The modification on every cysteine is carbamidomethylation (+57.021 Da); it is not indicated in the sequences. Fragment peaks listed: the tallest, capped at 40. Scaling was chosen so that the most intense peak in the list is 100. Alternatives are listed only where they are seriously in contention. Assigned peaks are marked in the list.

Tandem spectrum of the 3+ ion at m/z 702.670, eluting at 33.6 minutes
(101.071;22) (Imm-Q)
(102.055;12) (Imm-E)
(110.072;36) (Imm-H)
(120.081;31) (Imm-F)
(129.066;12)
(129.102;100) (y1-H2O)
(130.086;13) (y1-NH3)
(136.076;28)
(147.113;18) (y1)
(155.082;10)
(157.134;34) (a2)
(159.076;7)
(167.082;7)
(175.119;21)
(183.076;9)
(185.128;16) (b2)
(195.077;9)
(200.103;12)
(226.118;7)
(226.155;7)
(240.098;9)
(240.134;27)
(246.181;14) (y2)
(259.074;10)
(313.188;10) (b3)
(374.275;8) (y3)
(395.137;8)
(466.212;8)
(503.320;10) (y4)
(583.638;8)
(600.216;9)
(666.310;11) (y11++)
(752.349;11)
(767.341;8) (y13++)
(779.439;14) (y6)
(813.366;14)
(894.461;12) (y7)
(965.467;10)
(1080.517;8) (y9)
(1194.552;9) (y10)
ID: LAQM(+15.99)ISDHNDADFEEKVK (confidence 90%)
Theoretical neutral mass: 2104.9735 Da | Backbone bonds with an ion: 12 of 17 | Protein match: Ubiquitin-associated protein 2-like (UBAP2L, Q14157) | Position in protein: 38-55 | Precursor neutral mass: 2104.988 Da | Stretches of unproven order: L1-A2, M4-I5, S6-D7, D10-A11, F13-E14

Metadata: Taxon: Homo sapiens. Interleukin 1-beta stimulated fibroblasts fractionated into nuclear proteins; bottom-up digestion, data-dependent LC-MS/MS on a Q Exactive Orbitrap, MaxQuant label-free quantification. Enzyme used for proteolysis: trypsin. Fragmented using HCD.